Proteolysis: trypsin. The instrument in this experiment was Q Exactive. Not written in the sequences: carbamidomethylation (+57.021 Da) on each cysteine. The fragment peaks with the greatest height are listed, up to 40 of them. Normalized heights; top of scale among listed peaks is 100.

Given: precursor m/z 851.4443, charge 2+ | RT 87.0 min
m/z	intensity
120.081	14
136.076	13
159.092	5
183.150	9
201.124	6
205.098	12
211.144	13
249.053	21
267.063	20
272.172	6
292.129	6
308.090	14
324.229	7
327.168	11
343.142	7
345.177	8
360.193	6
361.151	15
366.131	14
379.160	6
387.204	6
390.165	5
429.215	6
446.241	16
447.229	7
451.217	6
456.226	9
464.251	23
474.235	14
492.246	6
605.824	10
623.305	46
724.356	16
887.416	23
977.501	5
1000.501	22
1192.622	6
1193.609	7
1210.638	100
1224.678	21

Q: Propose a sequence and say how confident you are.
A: FGSSLPIIYTPYESK
Chance of being right: 99%
Lower-ranked matches: none in contention

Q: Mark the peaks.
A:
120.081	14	immonium F
136.076	13	immonium Y
159.092	5	?
183.150	9	int(LP-CO)
201.124	6	int(SL)
205.098	12	b2
211.144	13	int(LP)
249.053	21	?
267.063	20	?
272.172	6	?
292.129	6	b3
308.090	14	?
324.229	7	int(LPI)
327.168	11	?
343.142	7	?
345.177	8	y3-H2O
360.193	6	?
361.151	15	b4-H2O
366.131	14	?
379.160	6	b4
387.204	6	?
390.165	5	int(PYE)
429.215	6	?
446.241	16	?
447.229	7	?
451.217	6	?
456.226	9	?
464.251	23	a5
474.235	14	b5-H2O
492.246	6	b5
605.824	10	y10++
623.305	46	y5
724.356	16	y6
887.416	23	y7
977.501	5	?
1000.501	22	y8
1192.622	6	y10-H2O
1193.609	7	y10-NH3
1210.638	100	y10
1224.678	21	?

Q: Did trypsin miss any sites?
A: No missed cleavages.